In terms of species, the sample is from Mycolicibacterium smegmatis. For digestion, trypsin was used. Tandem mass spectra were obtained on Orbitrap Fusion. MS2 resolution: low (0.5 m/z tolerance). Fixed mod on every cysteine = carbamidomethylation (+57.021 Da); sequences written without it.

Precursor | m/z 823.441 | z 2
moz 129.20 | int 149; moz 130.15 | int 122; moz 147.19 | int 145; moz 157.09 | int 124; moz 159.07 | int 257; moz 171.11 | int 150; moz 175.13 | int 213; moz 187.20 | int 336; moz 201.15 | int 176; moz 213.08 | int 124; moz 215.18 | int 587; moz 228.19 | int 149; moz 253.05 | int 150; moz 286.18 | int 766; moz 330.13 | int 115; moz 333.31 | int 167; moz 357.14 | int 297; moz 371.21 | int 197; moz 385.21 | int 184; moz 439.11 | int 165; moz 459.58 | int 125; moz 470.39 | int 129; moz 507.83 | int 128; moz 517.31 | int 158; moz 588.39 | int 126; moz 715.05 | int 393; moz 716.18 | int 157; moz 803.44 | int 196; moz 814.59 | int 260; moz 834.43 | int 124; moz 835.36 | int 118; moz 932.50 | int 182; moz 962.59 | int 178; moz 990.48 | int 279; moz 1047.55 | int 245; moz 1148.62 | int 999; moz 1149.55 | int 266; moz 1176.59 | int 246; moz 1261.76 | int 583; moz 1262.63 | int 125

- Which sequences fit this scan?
  TLAVITDESQAAATVR
How sure: 99%

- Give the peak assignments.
  1148.62 y11, 286.18 b3, 215.18 b2, 1261.76 y12, 187.20 a2, 357.14 y3-H2O or a4, 1149.55 y11 iso1, 814.59 p-H2O++, 1047.55 y10, 175.13 y1, 803.44 y8, 385.21 b4, 932.50 y9, 517.31 y5, 470.39 a5, 588.39 y6, 1262.63 y12 iso1, 157.09 y1-H2O

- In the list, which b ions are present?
  b2, b3 and b4.

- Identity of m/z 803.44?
  m/z 803.44 corresponds to y8, i.e. the last 8 residues (SQAAATVR), charge 1+.

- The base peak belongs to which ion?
  The signal at m/z 1148.62 corresponds to y11, namely the last 11 residues (TDESQAAATVR), charge 1+.